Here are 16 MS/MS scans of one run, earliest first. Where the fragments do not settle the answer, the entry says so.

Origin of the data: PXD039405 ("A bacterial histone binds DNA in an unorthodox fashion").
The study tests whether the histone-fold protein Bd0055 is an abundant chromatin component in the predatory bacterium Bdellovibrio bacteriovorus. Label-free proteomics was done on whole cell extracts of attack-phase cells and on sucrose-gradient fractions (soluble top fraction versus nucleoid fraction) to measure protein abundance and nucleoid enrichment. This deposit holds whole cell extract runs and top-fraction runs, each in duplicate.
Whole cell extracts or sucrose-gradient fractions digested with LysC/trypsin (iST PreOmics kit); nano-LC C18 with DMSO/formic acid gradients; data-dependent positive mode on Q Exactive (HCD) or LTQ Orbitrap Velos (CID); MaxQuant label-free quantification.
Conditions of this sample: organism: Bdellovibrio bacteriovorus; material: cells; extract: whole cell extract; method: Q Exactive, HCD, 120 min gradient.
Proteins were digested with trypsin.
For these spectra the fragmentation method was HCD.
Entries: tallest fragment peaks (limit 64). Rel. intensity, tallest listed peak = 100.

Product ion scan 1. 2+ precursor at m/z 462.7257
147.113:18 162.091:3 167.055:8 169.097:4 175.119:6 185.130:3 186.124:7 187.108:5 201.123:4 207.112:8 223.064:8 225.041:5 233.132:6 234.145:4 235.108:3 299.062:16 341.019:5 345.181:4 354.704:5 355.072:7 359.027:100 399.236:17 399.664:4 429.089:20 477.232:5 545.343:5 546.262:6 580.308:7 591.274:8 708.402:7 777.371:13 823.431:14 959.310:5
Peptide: FSVNN[+0.9840]QSK
Probability: 85%
Runners-up: FSVNNQ[+0.9840]SK [10%]
Calculated mass: 923.4349 Da; Backbone bonds with an ion: 6 of 7; Organism: Bdellovibrio bacteriovorus
Assignments for the first candidate: [(147.11, "y1+"), (234.15, "y2+"), (477.23, "y4+"), (591.27, "y5+"), (777.37, "y7+"), (235.11, "b2+"), (345.18, "y3-NH3+"), (207.11, "a2+")]

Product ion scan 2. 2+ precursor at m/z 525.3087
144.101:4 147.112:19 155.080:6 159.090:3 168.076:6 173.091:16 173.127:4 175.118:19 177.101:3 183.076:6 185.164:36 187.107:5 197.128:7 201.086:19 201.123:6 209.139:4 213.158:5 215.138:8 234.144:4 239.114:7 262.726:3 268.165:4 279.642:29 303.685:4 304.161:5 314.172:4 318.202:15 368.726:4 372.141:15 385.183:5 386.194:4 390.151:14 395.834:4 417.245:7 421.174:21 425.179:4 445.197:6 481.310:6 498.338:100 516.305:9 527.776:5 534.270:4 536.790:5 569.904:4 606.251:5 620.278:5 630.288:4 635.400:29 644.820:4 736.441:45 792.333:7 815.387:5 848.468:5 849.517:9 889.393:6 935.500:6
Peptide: EAITHPLIR
Probability: 99%
Runners-up: none found
Calculated mass: 1048.6029 Da; Backbone bonds with an ion: 5 of 8; Organism: Bdellovibrio bacteriovorus
Assignments: [(175.12, "y1+"), (498.34, "y4+"), (635.40, "y5+"), (318.20, "y5++"), (736.44, "y6+"), (368.73, "y6++"), (849.52, "y7+"), (201.09, "b2+"), (314.17, "b3+"), (481.31, "y4-NH3+"), (183.08, "b2-H2O+"), (534.27, "b5-H2O+"), (173.09, "a2+"), (516.31, "p-H2O++"), (197.13, "internal IT-H2O"), (215.14, "internal IT"), (239.11, "internal TH")]

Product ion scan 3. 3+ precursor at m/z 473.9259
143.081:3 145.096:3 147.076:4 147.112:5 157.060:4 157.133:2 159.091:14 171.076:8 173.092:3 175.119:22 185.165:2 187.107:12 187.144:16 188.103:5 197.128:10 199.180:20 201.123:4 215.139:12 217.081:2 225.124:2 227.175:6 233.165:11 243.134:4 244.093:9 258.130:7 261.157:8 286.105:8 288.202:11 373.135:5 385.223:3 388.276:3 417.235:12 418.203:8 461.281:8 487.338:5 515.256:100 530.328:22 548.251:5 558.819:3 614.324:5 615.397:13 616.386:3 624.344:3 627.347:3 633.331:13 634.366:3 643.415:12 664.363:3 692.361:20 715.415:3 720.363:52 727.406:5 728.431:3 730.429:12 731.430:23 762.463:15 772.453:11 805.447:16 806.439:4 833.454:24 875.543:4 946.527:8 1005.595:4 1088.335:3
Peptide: KTEFSVLVPNER with an M+1 precursor
Probability: 70%
Runners-up: ATDQEIFQAIRK [15%]
Assignments for the first candidate: [(175.12, "y1+"), (418.20, "y3+"), (515.26, "y4+"), (258.13, "y4++"), (614.32, "y5+"), (727.41, "y6+"), (692.36, "b6+"), (805.45, "b7+"), (664.36, "a6+")]

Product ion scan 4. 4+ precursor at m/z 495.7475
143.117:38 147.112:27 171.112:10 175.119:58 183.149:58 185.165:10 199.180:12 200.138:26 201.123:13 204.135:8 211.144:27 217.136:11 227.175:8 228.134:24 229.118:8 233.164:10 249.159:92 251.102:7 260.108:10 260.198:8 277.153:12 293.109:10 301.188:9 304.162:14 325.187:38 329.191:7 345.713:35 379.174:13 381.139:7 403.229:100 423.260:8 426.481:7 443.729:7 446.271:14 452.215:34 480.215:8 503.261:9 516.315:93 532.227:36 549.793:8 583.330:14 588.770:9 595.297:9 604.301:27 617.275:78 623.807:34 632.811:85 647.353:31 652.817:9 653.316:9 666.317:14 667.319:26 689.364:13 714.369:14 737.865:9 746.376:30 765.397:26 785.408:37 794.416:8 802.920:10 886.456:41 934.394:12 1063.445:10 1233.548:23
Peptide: GLESAEHHSDLGVMIVER with an M+1 precursor
Probability: 99%
Runners-up: none found
Calculated mass: 1977.9578 Da; Backbone bonds with an ion: 9 of 17; Organism: Bdellovibrio bacteriovorus
Assignments: [(175.12, "y1+"), (304.16, "y2+"), (403.23, "y3+"), (516.32, "y4+"), (647.35, "y5+"), (171.11, "b2+"), (1063.45, "b10+"), (532.23, "b10++"), (588.77, "b11++"), (1233.55, "b12+"), (617.28, "b12++"), (143.12, "a2+")]

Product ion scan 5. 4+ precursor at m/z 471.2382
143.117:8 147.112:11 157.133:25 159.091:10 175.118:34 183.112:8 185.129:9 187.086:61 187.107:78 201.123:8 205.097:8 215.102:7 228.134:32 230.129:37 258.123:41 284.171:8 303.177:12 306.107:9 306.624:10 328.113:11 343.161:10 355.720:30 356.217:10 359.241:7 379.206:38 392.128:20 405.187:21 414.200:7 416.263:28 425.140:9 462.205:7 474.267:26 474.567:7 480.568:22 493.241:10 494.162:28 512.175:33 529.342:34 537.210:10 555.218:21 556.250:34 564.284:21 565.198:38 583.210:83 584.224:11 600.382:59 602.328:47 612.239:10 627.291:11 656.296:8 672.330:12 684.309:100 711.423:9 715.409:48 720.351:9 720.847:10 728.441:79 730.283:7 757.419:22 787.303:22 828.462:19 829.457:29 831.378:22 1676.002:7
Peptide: AWIAPDDFHATLSATHK with an M+1 precursor
Probability: 75%
Runners-up: none found
Assignments: [(147.11, "y1+"), (284.17, "y2+"), (757.42, "y7+"), (828.46, "y8+"), (720.35, "y13++"), (480.57, "y13+++"), (258.12, "b2+"), (230.13, "a2+"), (159.09, "W immonium"), (720.85, "y13++ iso1")]

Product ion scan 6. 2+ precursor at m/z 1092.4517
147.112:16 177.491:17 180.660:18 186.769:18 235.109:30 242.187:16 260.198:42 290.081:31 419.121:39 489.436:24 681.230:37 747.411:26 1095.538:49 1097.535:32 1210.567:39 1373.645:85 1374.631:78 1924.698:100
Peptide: DFC[+57.0215]EEEYDFSNSREDIK with an M+1 precursor
Probability: 90%
Runners-up: none found
Calculated mass: 2181.8797 Da; Backbone bonds with an ion: 7 of 16
Assignments: [(147.11, "y1+"), (260.20, "y2+"), (747.41, "y6+"), (1095.54, "y9+"), (1210.57, "y10+"), (1373.65, "y11+"), (681.23, "b5+"), (242.19, "y2-H2O+"), (235.11, "a2+"), (290.08, "internal C[+57.0215]E")]

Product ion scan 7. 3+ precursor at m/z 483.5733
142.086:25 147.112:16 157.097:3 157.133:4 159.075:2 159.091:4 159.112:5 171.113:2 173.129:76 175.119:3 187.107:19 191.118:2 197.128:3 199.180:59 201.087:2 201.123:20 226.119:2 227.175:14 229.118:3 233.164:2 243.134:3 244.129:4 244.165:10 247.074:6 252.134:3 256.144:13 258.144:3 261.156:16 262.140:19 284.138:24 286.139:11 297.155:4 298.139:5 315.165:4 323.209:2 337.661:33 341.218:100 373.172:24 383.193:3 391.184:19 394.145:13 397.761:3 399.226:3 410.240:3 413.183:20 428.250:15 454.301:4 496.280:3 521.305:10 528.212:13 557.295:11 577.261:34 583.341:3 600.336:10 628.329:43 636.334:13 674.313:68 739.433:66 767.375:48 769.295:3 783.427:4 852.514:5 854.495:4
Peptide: K[+58.0055]QIEAFPWEDK
Probability: 75%
Runners-up: none found
Assignments: [(147.11, "y1+"), (262.14, "y2+"), (391.18, "y3+"), (577.26, "y4+"), (674.31, "y5+"), (337.66, "y5++"), (315.17, "b2+"), (428.25, "b3+"), (557.30, "b4+"), (628.33, "b5+"), (244.13, "y2-H2O+"), (373.17, "y3-H2O+"), (297.16, "b2-H2O+"), (298.14, "b2-NH3+"), (410.24, "b3-H2O+"), (159.11, "a1+"), (600.34, "a5+"), (413.18, "internal PWE"), (528.21, "internal PWED"), (159.09, "W immonium")]

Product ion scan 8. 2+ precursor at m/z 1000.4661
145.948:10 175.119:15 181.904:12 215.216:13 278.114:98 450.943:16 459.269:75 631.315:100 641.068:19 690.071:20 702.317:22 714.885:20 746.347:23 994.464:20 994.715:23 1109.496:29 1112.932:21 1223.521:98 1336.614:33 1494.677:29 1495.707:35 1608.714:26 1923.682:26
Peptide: YNLNGTLDNTFDGDGVQR with an M+1 precursor
Probability: 98%
Runners-up: none found
Calculated mass: 1997.9079 Da; Backbone bonds with an ion: 10 of 17; Organism: Bdellovibrio bacteriovorus
Assignments: [(175.12, "y1+"), (459.27, "y4+"), (631.32, "y6+"), (746.35, "y7+"), (994.46, "y9+"), (1223.52, "y11+"), (1336.61, "y12+"), (1494.68, "y14+"), (1608.71, "y15+"), (278.11, "b2+")]

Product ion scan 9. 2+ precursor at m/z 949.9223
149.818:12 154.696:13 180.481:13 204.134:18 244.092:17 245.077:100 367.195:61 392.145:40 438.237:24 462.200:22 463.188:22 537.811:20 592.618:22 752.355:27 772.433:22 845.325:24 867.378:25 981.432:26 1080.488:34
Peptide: DEFAQDLVNN[+0.9840]NEAAYGK
Probability: 85%
Runners-up: DEFAQDLVNNN[+0.9840]EAAYGK [10%]; DEFAQDLVN[+0.9840]NNEAAYGK [5%]
Calculated mass: 1897.8330 Da; Backbone bonds with an ion: 10 of 16; Organism: Bdellovibrio bacteriovorus
Assignments for the first candidate: [(204.13, "y2+"), (367.20, "y3+"), (438.24, "y4+"), (752.36, "y7+"), (867.38, "y8+"), (981.43, "y9+"), (1080.49, "y10+"), (245.08, "b2+"), (392.15, "b3+"), (463.19, "b4+"), (244.09, "internal QD"), (462.20, "internal FAQD")]

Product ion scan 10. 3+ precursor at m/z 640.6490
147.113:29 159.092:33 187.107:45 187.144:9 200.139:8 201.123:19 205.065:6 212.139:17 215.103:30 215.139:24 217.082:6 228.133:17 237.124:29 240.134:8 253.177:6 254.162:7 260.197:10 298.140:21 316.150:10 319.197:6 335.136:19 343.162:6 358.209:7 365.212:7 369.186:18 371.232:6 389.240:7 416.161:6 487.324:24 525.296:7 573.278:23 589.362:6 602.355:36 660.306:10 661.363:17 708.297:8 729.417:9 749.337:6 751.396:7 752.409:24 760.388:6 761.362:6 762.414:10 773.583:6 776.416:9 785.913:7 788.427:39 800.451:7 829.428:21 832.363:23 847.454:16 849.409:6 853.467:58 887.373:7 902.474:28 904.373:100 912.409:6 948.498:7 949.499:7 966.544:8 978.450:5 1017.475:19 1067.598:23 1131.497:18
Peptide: RPDGFSEDLNWDVQLK with an M+1 precursor
Probability: 99%
Runners-up: none found
Calculated mass: 1917.9221 Da; Backbone bonds with an ion: 11 of 15; Organism: Bdellovibrio bacteriovorus
Assignments: [(147.11, "y1+"), (260.20, "y2+"), (487.32, "y4+"), (602.36, "y5+"), (788.43, "y6+"), (902.47, "y7+"), (254.16, "b2+"), (369.19, "b3+"), (573.28, "b5+"), (660.31, "b6+"), (904.37, "b8+"), (1017.48, "b9+"), (1131.50, "b10+"), (371.23, "y3-NH3+"), (708.30, "b12-NH3++"), (343.16, "internal DLN"), (159.09, "W immonium")]

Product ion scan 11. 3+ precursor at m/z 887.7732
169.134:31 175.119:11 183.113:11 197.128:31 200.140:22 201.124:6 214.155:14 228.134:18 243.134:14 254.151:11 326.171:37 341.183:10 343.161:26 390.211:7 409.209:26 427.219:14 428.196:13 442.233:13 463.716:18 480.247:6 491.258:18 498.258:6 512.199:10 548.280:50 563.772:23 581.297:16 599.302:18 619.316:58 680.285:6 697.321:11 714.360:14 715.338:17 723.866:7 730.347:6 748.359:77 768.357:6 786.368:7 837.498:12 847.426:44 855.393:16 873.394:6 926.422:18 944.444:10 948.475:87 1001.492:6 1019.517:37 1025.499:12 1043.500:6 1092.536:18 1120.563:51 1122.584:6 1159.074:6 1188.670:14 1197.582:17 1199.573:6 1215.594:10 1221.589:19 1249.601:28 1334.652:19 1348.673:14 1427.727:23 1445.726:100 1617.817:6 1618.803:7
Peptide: QIDGDSVASAVTAPVETATVEAGTNTR with an M+1 precursor
Probability: 99%
Runners-up: none found
Calculated mass: 2659.2937 Da; Backbone bonds with an ion: 17 of 26; Organism: Bdellovibrio bacteriovorus
Assignments: [(175.12, "y1+"), (390.21, "y3+"), (491.26, "y4+"), (548.28, "y5+"), (619.32, "y6+"), (748.36, "y7+"), (847.43, "y8+"), (948.48, "y9+"), (1019.52, "y10+"), (1120.56, "y11+"), (1249.60, "y12+"), (1348.67, "y13+"), (1445.73, "y14+"), (1617.82, "y16+"), (786.37, "b8+"), (873.39, "b9+"), (944.44, "b10+"), (1043.50, "b11+"), (1215.59, "b13+"), (730.35, "y7-H2O+"), (1001.49, "y10-H2O+"), (1427.73, "y14-H2O+"), (714.36, "y14-H2O++"), (512.20, "b5-NH3+"), (697.32, "b7-H2O+"), (768.36, "b8-H2O+"), (855.39, "b9-H2O+"), (926.42, "b10-H2O+"), (1025.50, "b11-H2O+"), (1197.58, "b13-H2O+"), (214.16, "a2+"), (169.13, "internal PV-CO"), (183.11, "internal VT-H2O"), (197.13, "internal PV"), (201.12, "internal VT"), (326.17, "internal PVE"), (427.22, "internal PVET"), (498.26, "internal PVETA"), (599.30, "internal PVETAT")]

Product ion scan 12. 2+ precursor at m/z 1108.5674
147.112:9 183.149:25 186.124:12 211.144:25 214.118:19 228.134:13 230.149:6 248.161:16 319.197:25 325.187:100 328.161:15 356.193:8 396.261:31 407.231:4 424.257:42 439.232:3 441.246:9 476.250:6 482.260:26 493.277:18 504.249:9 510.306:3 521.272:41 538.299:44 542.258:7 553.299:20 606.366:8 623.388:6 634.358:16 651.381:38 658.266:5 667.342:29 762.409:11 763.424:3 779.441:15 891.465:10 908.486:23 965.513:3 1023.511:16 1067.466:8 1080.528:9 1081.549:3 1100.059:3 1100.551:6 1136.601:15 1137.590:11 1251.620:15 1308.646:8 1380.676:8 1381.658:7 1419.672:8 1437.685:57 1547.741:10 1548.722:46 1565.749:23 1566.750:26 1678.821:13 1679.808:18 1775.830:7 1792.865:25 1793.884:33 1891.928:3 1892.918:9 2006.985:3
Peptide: PLNVNIQGEDLDQLNAYATK
Probability: 99%
Runners-up: none found
Calculated mass: 2215.1121 Da; Backbone bonds with an ion: 17 of 19; Organism: Bdellovibrio bacteriovorus
Assignments: [(147.11, "y1+"), (248.16, "y2+"), (319.20, "y3+"), (482.26, "y4+"), (553.30, "y5+"), (667.34, "y6+"), (908.49, "y8+"), (1023.51, "y9+"), (1136.60, "y10+"), (1251.62, "y11+"), (1380.68, "y12+"), (1437.69, "y13+"), (1565.75, "y14+"), (1678.82, "y15+"), (1792.87, "y16+"), (1891.93, "y17+"), (211.14, "b2+"), (325.19, "b3+"), (424.26, "b4+"), (538.30, "b5+"), (651.38, "b6+"), (779.44, "b7+"), (965.51, "b9+"), (1080.53, "b10+"), (1308.65, "b12+"), (230.15, "y2-H2O+"), (891.47, "y8-NH3+"), (1547.74, "y14-H2O+"), (1548.72, "y14-NH3+"), (1775.83, "y16-NH3+"), (407.23, "b4-NH3+"), (521.27, "b5-NH3+"), (634.36, "b6-NH3+"), (762.41, "b7-NH3+"), (1419.67, "b13-NH3+"), (183.15, "a2+"), (396.26, "a4+"), (510.31, "a5+"), (623.39, "a6+"), (1100.06, "p-NH3++"), (186.12, "internal NV-CO"), (214.12, "internal NV"), (228.13, "internal LN"), (328.16, "internal NVN"), (356.19, "internal NIQ"), (441.25, "internal LNVN"), (1566.75, "y14+ iso1"), (1793.88, "y16+ iso1")]

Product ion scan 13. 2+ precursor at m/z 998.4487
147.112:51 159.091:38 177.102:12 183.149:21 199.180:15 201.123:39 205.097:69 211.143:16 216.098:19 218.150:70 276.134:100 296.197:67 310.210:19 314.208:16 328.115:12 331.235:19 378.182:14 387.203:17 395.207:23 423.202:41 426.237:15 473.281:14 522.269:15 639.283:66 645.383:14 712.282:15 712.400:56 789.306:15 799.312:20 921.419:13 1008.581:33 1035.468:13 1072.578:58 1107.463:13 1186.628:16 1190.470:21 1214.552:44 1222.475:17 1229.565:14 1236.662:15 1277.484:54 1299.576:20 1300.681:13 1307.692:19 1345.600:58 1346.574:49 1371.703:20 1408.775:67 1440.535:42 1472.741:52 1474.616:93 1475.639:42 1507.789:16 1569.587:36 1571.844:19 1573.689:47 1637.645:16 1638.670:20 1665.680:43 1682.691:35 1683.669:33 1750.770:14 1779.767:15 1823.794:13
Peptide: GFAFVEMSTDDEAATAIAK, carrying a sodium ion in place of a proton (+21.982 Da) at an undetermined site
Probability: 90%
Runners-up: none found
Organism: Bdellovibrio bacteriovorus
Assignments: [(147.11, "y1+"), (218.15, "y2+"), (331.24, "y3+"), (645.38, "y7+"), (1214.55, "y12+"), (1345.60, "y13+"), (1474.62, "y14+"), (1573.69, "y15+"), (205.10, "b2+"), (276.13, "b3+"), (423.20, "b4+"), (522.27, "b5+"), (1107.46, "b10+"), (1222.48, "b11+"), (1665.68, "b16+"), (201.12, "y2-NH3+"), (314.21, "y3-NH3+"), (177.10, "a2+"), (395.21, "a4+")]

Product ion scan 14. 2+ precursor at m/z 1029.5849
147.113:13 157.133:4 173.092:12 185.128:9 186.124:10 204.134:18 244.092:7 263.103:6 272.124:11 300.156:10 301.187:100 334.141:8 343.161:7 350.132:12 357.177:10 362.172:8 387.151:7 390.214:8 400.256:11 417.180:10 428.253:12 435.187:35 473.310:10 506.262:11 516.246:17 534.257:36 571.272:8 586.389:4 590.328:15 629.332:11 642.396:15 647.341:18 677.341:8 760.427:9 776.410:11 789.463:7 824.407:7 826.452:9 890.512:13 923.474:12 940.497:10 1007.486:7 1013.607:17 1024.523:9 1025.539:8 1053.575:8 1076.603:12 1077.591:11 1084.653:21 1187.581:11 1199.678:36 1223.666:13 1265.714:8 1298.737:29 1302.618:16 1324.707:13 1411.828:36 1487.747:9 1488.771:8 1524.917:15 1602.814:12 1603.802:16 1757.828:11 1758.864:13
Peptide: TAFDVILVDAGANK[+57.0215]INVIK
Probability: 70%
Runners-up: none found
Assignments: [(147.11, "y1+"), (473.31, "y4+"), (586.39, "y5+"), (1013.61, "y9+"), (1084.65, "y10+"), (1199.68, "y11+"), (1298.74, "y12+"), (1411.83, "y13+"), (1524.92, "y14+"), (173.09, "b2+"), (435.19, "b4+"), (534.26, "b5+"), (647.34, "b6+"), (760.43, "b7+"), (417.18, "b4-H2O+"), (516.25, "b5-H2O+"), (629.33, "b6-H2O+"), (506.26, "a5+"), (244.09, "internal DAG"), (334.14, "internal AFD"), (343.16, "internal VDAG"), (362.17, "internal FDV")]

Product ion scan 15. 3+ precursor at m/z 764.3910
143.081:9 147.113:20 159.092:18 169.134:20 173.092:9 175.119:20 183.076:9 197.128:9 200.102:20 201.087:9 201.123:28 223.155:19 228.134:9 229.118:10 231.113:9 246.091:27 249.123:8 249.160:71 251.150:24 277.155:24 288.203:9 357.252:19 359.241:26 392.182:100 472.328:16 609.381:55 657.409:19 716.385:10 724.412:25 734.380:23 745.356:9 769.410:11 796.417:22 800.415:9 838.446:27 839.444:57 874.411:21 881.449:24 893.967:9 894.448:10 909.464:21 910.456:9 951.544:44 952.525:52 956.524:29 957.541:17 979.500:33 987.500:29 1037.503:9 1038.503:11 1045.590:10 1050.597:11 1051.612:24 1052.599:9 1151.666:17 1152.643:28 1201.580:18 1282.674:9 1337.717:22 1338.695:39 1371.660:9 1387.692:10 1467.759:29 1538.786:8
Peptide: IYDIFTAEGETVLN[+0.9840]DHIALR
Probability: 95%
Runners-up: none found
Calculated mass: 2290.1481 Da; Backbone bonds with an ion: 15 of 19; Organism: Bdellovibrio bacteriovorus
Assignments: [(175.12, "y1+"), (288.20, "y2+"), (359.24, "y3+"), (472.33, "y4+"), (609.38, "y5+"), (724.41, "y6+"), (839.44, "y7+"), (952.53, "y8+"), (1152.64, "y10+"), (1338.70, "y12+"), (1467.76, "y13+"), (734.38, "y13++"), (1538.79, "y14+"), (893.97, "y16++"), (277.16, "b2+"), (392.18, "b3+"), (249.16, "a2+"), (173.09, "internal TA"), (183.08, "internal AE-H2O"), (201.09, "internal AE"), (201.12, "internal TV"), (223.16, "internal HI-CO"), (229.12, "internal DI"), (231.11, "internal FT-H2O"), (249.12, "internal FT"), (251.15, "internal HI")]

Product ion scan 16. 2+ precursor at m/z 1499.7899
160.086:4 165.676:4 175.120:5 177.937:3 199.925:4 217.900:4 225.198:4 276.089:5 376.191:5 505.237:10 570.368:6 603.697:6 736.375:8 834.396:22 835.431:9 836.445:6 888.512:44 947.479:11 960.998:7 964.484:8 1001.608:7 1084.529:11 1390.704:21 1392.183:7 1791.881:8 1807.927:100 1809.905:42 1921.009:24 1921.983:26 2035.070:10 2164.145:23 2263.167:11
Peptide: IAEFGAFVEILPNTQGLLHISEISNER with an M+1 precursor
Probability: 90%
Runners-up: none found
Calculated mass: 2996.5607 Da; Backbone bonds with an ion: 10 of 26; Organism: Bdellovibrio bacteriovorus
Assignments: [(175.12, "y1+"), (505.24, "y4+"), (834.40, "y7+"), (947.48, "y8+"), (1084.53, "y9+"), (1807.93, "y16+"), (1921.01, "y17+"), (961.00, "y17++"), (736.38, "b7+"), (835.43, "b8+"), (964.48, "b9+"), (2164.15, "b20+")]